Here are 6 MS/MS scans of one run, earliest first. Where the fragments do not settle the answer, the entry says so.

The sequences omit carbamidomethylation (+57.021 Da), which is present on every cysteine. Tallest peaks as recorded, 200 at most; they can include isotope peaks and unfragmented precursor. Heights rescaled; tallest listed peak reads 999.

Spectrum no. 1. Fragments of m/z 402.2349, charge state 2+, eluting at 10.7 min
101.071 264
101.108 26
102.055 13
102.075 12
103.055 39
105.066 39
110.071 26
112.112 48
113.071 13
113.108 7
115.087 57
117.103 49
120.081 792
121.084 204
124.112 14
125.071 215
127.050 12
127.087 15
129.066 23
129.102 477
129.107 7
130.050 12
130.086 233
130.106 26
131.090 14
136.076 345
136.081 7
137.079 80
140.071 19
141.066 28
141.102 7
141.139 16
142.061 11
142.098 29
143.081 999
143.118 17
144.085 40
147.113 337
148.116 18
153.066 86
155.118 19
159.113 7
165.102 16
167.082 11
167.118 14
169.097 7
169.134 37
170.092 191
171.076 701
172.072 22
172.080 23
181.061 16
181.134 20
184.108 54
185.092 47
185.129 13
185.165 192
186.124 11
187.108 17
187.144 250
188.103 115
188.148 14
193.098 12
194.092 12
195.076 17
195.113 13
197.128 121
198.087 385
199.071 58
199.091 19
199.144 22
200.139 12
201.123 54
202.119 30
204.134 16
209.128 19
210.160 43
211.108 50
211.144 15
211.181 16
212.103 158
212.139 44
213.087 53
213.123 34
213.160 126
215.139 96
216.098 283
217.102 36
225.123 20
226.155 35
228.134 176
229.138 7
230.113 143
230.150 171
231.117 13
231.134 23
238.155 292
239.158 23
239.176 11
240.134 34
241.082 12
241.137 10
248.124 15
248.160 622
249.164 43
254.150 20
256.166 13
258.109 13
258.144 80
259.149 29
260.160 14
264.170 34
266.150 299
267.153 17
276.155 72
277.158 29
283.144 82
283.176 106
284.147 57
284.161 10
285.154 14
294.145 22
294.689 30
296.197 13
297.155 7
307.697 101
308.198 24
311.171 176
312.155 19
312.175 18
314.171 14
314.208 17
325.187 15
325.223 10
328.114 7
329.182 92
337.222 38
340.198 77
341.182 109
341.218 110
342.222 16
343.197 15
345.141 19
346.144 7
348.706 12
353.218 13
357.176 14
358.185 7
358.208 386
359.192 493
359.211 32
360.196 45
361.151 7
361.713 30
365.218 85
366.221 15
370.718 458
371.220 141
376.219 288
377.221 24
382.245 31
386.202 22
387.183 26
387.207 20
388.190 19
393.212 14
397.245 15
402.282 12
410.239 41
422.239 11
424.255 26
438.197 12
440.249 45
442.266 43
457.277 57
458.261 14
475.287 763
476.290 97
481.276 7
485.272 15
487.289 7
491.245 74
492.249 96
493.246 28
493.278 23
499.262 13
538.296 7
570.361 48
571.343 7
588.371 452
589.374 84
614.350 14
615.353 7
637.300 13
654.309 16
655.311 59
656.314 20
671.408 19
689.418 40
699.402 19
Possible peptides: none found
Observed mass: 802.455 Da

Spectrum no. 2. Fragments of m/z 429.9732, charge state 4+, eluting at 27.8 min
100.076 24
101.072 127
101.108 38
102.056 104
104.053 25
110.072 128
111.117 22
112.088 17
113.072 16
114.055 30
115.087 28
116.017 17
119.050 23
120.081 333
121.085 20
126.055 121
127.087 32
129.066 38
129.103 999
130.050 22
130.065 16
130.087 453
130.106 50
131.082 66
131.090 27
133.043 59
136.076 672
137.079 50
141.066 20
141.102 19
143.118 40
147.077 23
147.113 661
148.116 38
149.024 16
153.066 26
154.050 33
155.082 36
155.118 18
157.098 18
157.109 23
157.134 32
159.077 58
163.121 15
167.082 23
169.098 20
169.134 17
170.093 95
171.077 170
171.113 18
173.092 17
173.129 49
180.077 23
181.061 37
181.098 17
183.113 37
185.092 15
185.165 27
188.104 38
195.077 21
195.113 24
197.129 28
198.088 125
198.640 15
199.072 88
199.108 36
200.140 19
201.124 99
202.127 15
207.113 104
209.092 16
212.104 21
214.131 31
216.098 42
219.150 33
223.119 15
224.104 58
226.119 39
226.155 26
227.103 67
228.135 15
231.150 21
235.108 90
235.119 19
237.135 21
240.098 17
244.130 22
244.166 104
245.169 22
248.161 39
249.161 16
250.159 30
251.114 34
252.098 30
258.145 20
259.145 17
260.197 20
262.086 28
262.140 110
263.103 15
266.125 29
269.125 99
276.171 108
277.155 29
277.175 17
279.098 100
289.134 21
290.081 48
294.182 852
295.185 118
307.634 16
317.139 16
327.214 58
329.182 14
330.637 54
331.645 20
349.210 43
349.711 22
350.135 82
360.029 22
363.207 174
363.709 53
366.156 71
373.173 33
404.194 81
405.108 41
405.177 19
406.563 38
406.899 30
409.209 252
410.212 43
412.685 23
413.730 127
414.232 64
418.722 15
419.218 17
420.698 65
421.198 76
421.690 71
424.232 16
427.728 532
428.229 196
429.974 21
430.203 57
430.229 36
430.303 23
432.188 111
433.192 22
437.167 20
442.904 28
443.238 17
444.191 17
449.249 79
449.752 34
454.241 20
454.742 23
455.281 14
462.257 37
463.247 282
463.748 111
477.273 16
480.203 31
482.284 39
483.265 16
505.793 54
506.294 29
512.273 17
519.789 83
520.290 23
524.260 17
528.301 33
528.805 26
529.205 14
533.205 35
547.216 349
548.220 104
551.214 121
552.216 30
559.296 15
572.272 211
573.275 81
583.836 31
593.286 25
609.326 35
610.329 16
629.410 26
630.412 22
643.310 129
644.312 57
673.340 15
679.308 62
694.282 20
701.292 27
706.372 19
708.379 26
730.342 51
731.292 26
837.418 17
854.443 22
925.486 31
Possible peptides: not identified
Observed mass: 1715.864 Da

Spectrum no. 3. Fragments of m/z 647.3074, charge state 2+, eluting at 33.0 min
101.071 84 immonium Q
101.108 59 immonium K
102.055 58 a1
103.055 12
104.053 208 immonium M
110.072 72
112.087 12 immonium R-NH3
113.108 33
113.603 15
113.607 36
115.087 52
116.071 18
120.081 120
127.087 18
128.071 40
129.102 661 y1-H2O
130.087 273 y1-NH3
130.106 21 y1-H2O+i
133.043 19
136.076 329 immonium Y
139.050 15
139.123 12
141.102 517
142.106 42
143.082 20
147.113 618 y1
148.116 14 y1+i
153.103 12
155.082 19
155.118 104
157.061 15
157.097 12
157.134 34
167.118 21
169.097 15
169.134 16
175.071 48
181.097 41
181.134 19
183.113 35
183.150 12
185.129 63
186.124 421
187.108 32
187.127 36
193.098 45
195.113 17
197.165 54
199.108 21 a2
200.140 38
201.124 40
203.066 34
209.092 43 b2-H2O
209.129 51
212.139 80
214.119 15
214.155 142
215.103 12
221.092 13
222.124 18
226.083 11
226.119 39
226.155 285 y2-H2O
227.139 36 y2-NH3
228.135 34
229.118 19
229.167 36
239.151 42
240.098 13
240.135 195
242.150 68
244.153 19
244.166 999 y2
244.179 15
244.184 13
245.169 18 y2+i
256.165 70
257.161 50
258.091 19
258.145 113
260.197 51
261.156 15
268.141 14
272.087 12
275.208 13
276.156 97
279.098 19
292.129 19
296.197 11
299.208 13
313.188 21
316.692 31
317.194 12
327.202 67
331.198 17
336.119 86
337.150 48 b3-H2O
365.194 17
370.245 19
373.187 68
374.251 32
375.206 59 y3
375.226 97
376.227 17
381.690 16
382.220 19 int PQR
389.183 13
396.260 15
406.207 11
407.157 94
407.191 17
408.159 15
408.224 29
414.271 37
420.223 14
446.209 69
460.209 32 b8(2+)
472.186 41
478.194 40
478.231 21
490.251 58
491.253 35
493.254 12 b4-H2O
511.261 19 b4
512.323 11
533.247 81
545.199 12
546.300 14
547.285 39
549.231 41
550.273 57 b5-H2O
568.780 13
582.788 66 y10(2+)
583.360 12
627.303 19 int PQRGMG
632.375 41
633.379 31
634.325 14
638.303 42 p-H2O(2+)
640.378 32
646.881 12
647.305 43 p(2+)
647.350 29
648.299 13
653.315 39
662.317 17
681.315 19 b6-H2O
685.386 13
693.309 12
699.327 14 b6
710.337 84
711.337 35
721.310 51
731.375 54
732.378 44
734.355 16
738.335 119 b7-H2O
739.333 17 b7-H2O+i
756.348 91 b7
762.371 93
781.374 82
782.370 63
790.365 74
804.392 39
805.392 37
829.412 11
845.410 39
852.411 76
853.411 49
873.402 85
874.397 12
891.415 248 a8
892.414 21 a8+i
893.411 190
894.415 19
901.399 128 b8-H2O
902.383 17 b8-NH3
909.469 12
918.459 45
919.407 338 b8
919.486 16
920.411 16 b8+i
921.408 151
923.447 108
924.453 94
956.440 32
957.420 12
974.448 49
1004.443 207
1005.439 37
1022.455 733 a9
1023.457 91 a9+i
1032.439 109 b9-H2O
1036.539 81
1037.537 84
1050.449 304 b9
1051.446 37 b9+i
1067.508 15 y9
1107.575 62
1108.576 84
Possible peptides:
1. EPQRGMGYMPK, 0.90
Modifications: none
Precursor error: -0.2 ppm
Share of listed intensity explained: 47%
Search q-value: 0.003
Protein: Coronin-1C (Coro1c, Q9WUM4)
Protein positions: 312-322
Observed mass: 1292.600 Da
Order taken from the database: Q3-R4, G5-M6

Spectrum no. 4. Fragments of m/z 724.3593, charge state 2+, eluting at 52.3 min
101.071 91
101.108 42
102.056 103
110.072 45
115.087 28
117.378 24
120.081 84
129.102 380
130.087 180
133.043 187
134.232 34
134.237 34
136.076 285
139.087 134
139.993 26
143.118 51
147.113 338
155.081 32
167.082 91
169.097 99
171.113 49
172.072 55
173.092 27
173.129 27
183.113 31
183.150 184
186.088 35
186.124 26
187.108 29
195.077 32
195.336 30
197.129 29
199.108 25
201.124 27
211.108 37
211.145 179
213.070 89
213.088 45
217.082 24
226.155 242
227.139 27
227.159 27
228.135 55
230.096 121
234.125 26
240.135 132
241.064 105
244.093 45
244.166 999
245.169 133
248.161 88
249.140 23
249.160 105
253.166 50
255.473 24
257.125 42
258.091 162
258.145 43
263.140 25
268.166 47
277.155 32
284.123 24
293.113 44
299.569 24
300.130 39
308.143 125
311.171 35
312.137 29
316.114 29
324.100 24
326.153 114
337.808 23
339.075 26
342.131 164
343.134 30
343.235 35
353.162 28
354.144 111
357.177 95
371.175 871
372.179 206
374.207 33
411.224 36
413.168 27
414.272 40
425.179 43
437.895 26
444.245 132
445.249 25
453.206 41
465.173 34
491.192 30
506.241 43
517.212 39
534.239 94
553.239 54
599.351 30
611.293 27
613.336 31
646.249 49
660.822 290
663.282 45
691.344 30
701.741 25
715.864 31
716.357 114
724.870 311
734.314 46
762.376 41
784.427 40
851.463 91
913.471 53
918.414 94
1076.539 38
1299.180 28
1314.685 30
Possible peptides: unassigned
Observed mass: 1446.704 Da

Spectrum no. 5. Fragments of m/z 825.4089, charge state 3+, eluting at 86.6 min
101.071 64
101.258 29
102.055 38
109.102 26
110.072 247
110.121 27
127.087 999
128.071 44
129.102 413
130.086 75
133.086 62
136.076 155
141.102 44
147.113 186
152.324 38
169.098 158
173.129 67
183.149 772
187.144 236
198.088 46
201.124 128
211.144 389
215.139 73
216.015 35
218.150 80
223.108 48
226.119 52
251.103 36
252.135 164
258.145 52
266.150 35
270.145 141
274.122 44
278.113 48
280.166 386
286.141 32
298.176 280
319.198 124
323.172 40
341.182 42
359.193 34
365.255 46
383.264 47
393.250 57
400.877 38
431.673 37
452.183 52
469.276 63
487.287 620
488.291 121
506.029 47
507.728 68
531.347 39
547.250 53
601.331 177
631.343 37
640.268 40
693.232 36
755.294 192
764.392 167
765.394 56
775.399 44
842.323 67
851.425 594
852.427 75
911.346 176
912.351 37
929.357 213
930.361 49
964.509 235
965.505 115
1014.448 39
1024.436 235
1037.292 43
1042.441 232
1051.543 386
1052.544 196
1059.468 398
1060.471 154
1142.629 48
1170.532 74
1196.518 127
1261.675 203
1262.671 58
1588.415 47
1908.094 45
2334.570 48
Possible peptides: no confident match
Observed mass: 2473.205 Da

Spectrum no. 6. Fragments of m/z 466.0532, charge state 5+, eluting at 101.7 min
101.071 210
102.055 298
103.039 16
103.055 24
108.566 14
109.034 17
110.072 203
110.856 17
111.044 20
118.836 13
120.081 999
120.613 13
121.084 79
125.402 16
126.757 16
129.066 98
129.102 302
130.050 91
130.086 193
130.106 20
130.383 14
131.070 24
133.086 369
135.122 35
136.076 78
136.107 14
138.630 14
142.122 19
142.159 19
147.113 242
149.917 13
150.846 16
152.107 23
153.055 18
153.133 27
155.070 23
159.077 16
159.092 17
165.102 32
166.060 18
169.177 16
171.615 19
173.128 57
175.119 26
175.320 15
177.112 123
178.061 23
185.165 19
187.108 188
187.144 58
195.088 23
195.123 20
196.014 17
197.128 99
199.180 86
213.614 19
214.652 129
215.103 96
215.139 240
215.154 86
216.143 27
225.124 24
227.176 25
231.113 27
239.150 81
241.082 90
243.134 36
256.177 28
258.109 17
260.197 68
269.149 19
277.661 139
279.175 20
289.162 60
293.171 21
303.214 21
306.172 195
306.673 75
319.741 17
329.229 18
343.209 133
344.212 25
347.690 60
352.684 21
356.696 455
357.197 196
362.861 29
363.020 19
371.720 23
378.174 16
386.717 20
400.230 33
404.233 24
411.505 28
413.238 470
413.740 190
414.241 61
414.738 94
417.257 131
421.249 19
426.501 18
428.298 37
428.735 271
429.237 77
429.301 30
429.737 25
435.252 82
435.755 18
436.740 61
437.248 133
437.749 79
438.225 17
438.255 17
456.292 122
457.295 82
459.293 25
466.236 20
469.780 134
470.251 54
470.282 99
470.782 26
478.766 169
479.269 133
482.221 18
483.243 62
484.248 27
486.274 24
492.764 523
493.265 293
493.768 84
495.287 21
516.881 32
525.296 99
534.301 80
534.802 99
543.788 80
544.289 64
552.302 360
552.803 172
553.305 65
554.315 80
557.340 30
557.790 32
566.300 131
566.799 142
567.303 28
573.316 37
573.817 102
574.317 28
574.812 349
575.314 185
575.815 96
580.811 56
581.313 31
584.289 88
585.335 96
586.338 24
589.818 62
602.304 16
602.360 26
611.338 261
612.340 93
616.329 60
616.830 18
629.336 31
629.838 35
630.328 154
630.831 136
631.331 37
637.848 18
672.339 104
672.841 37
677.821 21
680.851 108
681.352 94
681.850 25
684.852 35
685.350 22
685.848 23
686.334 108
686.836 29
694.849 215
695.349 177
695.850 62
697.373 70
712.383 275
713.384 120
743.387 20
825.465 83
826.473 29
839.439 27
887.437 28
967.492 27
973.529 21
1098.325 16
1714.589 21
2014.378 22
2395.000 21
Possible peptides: no reliable match
Observed mass: 2325.230 Da

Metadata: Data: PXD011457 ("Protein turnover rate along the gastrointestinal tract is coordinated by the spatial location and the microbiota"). The sample comes from Mus musculus. Sample conditions: fraction: SAX fraction pH 11. The proteins underwent trypsin digestion. Fragmented by HCD.